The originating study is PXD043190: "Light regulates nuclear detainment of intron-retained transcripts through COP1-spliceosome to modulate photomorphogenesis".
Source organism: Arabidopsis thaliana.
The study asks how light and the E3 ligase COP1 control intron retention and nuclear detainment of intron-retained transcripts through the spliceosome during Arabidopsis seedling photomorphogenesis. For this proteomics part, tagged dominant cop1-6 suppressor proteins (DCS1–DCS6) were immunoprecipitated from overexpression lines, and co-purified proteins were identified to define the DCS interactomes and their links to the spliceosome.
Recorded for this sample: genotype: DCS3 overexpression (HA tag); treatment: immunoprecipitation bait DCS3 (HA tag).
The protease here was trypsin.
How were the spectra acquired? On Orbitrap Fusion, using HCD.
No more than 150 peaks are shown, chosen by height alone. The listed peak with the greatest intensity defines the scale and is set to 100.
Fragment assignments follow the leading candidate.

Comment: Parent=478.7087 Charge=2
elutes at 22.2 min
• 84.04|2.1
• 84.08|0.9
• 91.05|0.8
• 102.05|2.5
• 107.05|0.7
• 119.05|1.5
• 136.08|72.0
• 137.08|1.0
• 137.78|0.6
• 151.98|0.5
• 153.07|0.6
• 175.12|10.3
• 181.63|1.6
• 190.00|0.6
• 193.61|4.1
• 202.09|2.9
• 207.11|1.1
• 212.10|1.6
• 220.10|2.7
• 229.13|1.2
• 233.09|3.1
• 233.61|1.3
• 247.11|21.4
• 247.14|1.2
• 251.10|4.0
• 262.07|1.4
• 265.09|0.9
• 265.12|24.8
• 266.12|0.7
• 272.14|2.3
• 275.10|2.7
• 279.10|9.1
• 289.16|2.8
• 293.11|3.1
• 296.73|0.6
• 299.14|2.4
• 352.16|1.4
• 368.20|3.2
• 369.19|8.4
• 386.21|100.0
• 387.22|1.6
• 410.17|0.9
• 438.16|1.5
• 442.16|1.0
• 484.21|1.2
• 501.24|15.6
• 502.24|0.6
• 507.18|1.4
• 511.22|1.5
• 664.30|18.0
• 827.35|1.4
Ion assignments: immonium E-18 = 84.04 | a1 = 102.05 | immonium Y = 136.08 | immonium Y iso1 = 137.08 | y1 = 175.12 | int(PN) = 212.10 | int(YD-28) = 251.10 | a2 = 265.12 | a2 iso1 = 266.12 | y2-17 = 272.14 | b2-18 = 275.10 | int(YD) = 279.10 | y2 = 289.16 | b2 = 293.11 | y3-18 = 368.20 | y3-17 = 369.19 | y3 = 386.21 | y3 iso1 = 387.22 | b3-18 = 438.16 | int(YYD) = 442.16 | y4-17 = 484.21 | y4 = 501.24 | y4 iso1 = 502.24 | y5 = 664.30
Call: EYYDPNR
Assignment confidence: 0.99
Runners-up: none close
Mass error: -0.7 ppm
Bond coverage: 5 of 6
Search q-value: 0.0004
Neutral mass: 955.403 Da